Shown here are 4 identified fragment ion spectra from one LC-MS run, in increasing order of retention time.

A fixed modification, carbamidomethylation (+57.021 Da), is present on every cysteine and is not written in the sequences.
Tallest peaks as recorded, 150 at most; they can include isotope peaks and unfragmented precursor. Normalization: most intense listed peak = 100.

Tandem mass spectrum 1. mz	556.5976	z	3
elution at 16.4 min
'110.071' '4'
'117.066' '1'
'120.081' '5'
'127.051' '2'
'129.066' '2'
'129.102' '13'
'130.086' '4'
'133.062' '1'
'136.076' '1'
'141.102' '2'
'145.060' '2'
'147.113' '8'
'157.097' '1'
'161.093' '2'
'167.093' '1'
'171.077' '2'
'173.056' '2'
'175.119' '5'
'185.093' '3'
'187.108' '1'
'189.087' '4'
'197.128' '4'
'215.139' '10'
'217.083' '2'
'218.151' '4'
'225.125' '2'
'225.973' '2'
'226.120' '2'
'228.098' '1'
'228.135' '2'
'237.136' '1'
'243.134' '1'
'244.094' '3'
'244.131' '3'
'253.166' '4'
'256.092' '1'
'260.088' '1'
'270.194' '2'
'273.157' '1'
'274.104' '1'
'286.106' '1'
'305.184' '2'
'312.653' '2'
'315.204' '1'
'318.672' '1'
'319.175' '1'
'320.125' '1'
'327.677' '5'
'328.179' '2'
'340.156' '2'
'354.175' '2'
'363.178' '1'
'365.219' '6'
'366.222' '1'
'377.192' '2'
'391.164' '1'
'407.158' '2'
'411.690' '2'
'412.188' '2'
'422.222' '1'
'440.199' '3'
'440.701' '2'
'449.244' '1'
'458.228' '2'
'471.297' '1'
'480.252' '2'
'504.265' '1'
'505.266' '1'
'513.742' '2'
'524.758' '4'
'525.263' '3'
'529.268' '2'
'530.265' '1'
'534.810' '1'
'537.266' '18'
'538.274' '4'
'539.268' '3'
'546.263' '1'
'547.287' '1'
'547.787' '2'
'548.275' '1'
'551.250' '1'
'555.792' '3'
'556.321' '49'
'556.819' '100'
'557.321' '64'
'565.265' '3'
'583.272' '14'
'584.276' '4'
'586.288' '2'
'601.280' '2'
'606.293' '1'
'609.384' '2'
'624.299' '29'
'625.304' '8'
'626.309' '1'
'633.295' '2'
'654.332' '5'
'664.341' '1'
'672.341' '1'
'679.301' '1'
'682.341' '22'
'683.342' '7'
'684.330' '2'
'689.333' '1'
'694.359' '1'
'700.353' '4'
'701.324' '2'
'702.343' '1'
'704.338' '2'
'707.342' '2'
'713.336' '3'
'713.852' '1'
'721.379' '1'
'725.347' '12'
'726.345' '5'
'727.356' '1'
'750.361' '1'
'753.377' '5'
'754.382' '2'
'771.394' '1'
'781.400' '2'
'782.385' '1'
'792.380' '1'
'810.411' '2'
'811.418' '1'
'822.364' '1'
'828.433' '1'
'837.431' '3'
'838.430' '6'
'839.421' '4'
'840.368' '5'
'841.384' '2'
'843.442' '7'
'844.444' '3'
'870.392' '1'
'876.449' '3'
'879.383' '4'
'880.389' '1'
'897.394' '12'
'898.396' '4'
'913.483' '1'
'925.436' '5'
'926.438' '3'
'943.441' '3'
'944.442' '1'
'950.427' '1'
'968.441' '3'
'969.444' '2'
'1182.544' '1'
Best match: ELDKDVAGDTSGDFAK
Estimated probability: 0.99
Runners-up: nothing close
Assigned peaks: 117.066 internal SG-CO, 120.081 imm. F, 127.051 internal SG-H2O, 129.066 internal AG, 129.102 y_1-H2O, 130.086 y_1-NH3, 145.060 internal SG, 147.113 y_1, 161.093 internal TS-CO, 171.077 internal TS-H2O, 173.056 internal GD, 189.087 internal TS, 215.139 a_2, 217.083 internal DT, 218.151 y_2, 225.125 b_2-H2O, 228.135 internal VAG, 243.134 b_2, 244.094 internal AGD, 244.131 internal DK, 256.092 internal GDT-H2O, 260.088 internal SGD, 274.104 internal GDT, 312.653 y_6(2+), 320.125 internal GDF, 340.156 b_3-H2O, 354.175 y_7-H2O(2+), 363.178 y_7(2+), 365.219 y_3, 366.222 y_3 13C, 377.192 b_7-H2O(2+), 391.164 internal GDFA, 407.158 internal SGDF, 411.690 y_8-H2O(2+), 412.188 y_8-H2O(2+) 13C, 440.199 y_9-H2O(2+), 440.701 y_9-H2O(2+) 13C, 458.228 internal DKDV, 480.252 y_4, 513.742 b_10-H2O(2+), 537.266 y_5, 538.274 y_5 13C, 583.272 b_5-H2O, 584.276 b_5-H2O 13C, 601.280 b_5, 606.293 y_6-H2O, 624.299 y_6, 625.304 y_6 13C, 626.309 y_6 13C2, 682.341 b_6-H2O, 683.342 b_6-H2O 13C, 700.353 b_6, 704.338 y_14-H2O(2+), 707.342 y_7-H2O, 713.336 y_14(2+), 725.347 y_7, 726.345 y_7 13C, 753.377 b_7-H2O, 754.382 b_7-H2O 13C, 771.394 b_7, 810.411 b_8-H2O, 811.418 b_8-H2O 13C, 822.364 y_8-H2O, 840.368 y_8, 879.383 y_9-H2O, 880.389 y_9-H2O 13C, 897.394 y_9, 898.396 y_9 13C, 925.436 b_9-H2O, 926.438 b_9-H2O 13C, 943.441 b_9, 944.442 b_9 13C, 950.427 y_10-H2O, 968.441 y_10, 969.444 y_10 13C, 1182.544 y_12

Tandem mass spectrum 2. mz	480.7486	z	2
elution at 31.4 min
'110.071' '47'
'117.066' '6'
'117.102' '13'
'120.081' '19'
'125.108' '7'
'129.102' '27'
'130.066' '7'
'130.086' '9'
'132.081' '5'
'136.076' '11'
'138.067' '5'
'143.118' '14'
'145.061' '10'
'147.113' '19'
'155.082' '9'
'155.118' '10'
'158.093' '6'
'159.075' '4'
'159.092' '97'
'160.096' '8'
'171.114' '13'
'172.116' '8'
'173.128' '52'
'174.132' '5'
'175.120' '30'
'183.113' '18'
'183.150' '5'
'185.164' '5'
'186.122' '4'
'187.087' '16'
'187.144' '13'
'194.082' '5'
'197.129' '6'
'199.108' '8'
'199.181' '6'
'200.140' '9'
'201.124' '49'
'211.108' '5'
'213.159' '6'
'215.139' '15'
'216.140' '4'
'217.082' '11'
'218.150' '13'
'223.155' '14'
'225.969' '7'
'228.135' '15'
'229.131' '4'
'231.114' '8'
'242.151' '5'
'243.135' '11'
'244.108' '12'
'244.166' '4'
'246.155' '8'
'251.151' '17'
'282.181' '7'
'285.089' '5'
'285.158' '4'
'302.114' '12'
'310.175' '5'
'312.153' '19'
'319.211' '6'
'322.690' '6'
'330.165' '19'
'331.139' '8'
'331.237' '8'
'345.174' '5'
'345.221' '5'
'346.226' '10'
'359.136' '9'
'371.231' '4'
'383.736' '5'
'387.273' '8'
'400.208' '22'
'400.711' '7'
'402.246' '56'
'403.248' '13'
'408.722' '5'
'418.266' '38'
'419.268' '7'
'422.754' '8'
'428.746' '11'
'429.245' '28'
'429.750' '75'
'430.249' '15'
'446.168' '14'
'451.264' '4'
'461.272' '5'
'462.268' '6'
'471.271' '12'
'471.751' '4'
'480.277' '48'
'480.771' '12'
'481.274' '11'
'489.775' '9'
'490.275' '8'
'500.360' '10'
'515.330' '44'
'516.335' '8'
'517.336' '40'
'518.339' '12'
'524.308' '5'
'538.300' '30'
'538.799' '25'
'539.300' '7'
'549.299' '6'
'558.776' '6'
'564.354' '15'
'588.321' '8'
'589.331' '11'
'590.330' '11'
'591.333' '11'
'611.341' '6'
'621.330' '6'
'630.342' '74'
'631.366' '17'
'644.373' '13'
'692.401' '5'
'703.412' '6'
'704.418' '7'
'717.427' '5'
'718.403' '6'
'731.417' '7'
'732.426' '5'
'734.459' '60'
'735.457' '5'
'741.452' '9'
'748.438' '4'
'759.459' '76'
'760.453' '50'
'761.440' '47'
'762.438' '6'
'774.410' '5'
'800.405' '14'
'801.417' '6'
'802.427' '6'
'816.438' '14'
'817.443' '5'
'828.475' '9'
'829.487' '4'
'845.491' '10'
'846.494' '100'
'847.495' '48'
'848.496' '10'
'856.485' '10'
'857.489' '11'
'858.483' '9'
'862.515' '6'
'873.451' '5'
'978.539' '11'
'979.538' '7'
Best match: SGWDLGVAR
Estimated probability: 0.99
Runners-up: nothing close
Assigned peaks: 117.066 a_2, 145.061 b_2, 158.093 y_1-NH3, 159.092 imm. W, 160.096 imm. W 13C, 175.120 y_1, 229.131 y_2-NH3, 246.155 y_2, 331.139 b_3, 345.221 y_3, 400.208 y_7-NH3(2+), 400.711 y_7-NH3(2+) 13C, 402.246 y_4, 403.248 y_4 13C, 408.722 y_7(2+), 446.168 b_4, 471.751 parent-H2O(2+), 515.330 y_5, 516.335 y_5 13C, 816.438 y_7, 817.443 y_7 13C, 873.451 y_8
Probably co-isolated: LSEIVSLAK [z=2] - 147.113 y_1, 201.124 b_2, 218.150 y_2, 330.165 b_3, 418.266 y_4, 517.336 y_5, 759.459 y_7, 846.494 y_8

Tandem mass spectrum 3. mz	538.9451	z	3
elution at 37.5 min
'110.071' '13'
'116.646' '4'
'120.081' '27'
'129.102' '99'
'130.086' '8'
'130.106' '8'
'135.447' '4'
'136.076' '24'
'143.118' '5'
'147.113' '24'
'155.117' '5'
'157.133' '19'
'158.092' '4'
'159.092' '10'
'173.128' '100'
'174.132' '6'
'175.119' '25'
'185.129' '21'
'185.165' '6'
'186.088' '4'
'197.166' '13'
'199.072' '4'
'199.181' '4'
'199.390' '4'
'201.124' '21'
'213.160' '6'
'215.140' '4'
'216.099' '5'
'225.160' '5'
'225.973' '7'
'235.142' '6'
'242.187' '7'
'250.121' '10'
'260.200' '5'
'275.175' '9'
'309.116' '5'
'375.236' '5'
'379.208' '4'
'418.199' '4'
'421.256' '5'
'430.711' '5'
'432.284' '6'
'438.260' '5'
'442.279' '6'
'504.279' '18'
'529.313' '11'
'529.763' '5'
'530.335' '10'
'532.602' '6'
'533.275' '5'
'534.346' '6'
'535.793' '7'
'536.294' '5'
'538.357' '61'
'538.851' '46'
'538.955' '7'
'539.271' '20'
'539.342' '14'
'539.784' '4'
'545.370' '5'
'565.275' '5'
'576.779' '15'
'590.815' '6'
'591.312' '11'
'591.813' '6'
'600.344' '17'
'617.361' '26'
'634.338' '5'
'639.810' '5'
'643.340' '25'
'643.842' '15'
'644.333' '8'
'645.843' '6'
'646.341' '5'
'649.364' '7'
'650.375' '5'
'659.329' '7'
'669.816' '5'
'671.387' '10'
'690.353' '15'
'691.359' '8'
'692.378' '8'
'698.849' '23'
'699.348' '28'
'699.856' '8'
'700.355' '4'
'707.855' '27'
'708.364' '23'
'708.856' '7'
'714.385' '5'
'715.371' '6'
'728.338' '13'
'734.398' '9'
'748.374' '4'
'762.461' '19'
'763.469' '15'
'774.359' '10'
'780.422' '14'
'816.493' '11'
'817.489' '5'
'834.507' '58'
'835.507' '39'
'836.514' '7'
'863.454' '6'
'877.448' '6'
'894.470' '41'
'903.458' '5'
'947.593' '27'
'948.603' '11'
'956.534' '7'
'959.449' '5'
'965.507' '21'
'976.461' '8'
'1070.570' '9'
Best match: SLESQNGHLDLFVR
Estimated probability: 0.99
Runners-up: nothing close
Assigned peaks: 110.071 imm. H, 120.081 imm. F, 158.092 y_1-NH3, 173.128 a_2, 174.132 a_2 13C, 175.119 y_1, 201.124 b_2, 421.256 y_3, 533.275 parent-NH3(3+), 534.346 y_4, 535.793 y_9(2+), 536.294 y_9(2+) 13C, 590.815 y_10-H2O(2+), 591.312 y_10-NH3(2+), 591.813 y_10-NH3(2+) 13C, 634.338 y_11-H2O(2+), 643.340 y_11(2+), 643.842 y_11(2+) 13C, 649.364 y_5, 698.849 y_12-H2O(2+), 699.348 y_12-NH3(2+), 707.855 y_12(2+), 762.461 y_6, 956.534 y_8, 1070.570 y_9
Probably co-isolated: KIAFAITAIK [z=2] - 147.113 y_1, 242.187 b_2, 260.200 y_2, 432.284 y_4, 545.370 y_5, 763.469 y_7, 834.507 y_8, 947.593 y_9

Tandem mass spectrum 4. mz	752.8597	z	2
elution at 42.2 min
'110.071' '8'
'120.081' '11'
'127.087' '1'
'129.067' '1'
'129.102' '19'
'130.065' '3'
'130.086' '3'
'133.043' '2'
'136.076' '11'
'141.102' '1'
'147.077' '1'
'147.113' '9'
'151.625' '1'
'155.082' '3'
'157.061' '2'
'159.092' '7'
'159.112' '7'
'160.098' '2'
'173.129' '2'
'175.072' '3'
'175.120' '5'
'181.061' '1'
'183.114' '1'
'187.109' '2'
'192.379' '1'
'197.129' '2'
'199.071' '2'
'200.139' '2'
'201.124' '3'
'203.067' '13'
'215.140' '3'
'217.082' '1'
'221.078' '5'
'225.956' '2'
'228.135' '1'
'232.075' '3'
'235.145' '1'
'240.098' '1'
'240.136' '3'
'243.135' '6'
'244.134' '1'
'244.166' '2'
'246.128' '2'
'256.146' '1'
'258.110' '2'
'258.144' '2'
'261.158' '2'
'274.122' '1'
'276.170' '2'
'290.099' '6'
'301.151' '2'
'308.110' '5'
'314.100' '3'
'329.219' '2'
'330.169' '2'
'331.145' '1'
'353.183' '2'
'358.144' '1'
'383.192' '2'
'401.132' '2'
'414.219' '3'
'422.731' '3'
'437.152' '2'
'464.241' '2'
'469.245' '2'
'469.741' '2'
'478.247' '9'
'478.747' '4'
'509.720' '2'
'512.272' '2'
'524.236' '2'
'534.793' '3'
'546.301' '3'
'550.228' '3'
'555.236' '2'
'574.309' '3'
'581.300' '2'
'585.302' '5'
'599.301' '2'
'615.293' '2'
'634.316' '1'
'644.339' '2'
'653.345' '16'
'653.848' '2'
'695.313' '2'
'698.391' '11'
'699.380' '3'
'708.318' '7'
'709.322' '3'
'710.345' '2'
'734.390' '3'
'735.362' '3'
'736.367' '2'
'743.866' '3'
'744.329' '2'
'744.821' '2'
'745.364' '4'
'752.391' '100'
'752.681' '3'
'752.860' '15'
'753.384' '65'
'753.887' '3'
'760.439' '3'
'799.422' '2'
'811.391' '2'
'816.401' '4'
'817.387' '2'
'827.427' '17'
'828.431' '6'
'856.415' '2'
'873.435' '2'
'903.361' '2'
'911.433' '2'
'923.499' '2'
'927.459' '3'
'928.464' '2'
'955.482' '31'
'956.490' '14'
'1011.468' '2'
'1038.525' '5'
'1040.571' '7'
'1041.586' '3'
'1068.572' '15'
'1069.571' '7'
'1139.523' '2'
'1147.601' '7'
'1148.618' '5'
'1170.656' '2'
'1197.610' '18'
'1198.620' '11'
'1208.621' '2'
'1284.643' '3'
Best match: ALRDEIEQLESDS
Estimated probability: 0.99
Runners-up: nothing close
Assigned peaks: 203.067 y_2-H2O, 221.078 y_2, 290.099 y_3-H2O, 308.110 y_3, 330.169 internal LES, 414.219 b_7(2+), 437.152 y_4, 469.245 b_8-H2O(2+), 469.741 b_8-NH3(2+), 478.247 b_8(2+), 478.747 b_8(2+) 13C, 534.793 b_9(2+), 550.228 y_5, 585.302 b_5, 599.301 b_10(2+), 634.316 b_11-NH3(2+), 698.391 b_6, 743.866 parent-H2O(2+), 752.860 parent(2+), 827.427 b_7, 828.431 b_7 13C, 955.482 b_8, 956.490 b_8 13C, 1040.571 a_9, 1068.572 b_9, 1069.571 b_9 13C, 1197.610 b_10, 1198.620 b_10 13C, 1284.643 b_11

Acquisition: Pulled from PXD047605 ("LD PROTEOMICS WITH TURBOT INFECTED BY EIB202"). The origin of the sample is Scophthalmus maximus. Liver homogenised in sucrose buffer, lipid droplets purified by ultracentrifugation and washing, proteins extracted; 4D label-free LC-MS/MS on Q Exactive HF. Recorded for this sample: material: liver lipid droplets; time: 48 hours post-injection; treatment: PBS injection (control). Digestion protease: trypsin. Which instrument and fragmentation? Q Exactive HF and HCD.